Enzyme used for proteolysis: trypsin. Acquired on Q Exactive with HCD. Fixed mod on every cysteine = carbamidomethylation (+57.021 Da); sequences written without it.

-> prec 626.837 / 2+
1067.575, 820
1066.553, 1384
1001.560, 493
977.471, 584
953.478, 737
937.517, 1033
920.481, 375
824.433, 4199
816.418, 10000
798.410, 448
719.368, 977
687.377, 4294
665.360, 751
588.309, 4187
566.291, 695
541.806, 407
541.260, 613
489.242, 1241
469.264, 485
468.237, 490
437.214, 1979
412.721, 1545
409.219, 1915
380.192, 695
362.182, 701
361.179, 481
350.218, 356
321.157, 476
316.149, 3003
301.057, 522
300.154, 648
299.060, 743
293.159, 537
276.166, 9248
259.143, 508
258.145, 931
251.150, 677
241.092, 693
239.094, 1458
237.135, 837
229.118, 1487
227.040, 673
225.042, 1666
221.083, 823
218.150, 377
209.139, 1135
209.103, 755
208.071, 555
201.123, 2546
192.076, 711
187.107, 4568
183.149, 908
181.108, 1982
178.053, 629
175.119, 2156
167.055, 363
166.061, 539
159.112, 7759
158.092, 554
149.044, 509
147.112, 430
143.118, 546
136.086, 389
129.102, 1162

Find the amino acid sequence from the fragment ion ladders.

The 2+ precursor ion, m/z 626.837, has neutral mass 1251.659 Da.

y ladder, read from the C-terminal end, beginning with water plus a proton (19.018):
y1 175.119: +156.101 = R
y? 361.179: +186.060 = tentatively W, or A + D, or E + G, order unknown
y? 489.242: +128.063 = Q
y? 588.309: +99.067 = V
y? 687.377: +99.068 = V
y? 824.433: +137.056 = H
y? 937.517: +113.084 = L/I
y? 1066.553: +129.036 = E
Remainder from the last y ion to MH+: 186.11 = tentatively S + V, order unknown

b series, read from the N-terminus, starting from a proton (1.007):
b2 187.107: +186.100 = tentatively S + V, order unknown
b3 316.149: +129.042 = E
b5 566.291: +250.142 = tentatively H + L/I, order unknown
b6 665.360: +99.069 = V

Combined: [186.100 Da]ELHVVQ[186.060 Da]R. These steps give only the mass of each gap. Read L as L or I.

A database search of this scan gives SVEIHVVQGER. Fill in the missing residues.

SV accounts for the 186.100 gap (calc. 186.100).
GE accounts for the 186.060 gap (calc. 186.064).
The peptide's calculated mass is 1251.657 Da.

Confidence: secure, 99%
Assigned peaks:
a2 159.112
b2 187.107
y6 687.377
y7 824.433
y5 588.309
b3 316.149
int VE-CO 201.123
y1 175.119
y7++ 412.721
int VE 229.118
y9 1066.553
y4 489.242
int HV-CO 209.139
y8 937.517
int HV 237.135
b6 665.360
int EIH-H2O 362.182
int EIH 380.192
b5 566.291
int IH 251.150
y1-NH3 158.092
y8++ 469.264
y3 361.179
int IHV 350.218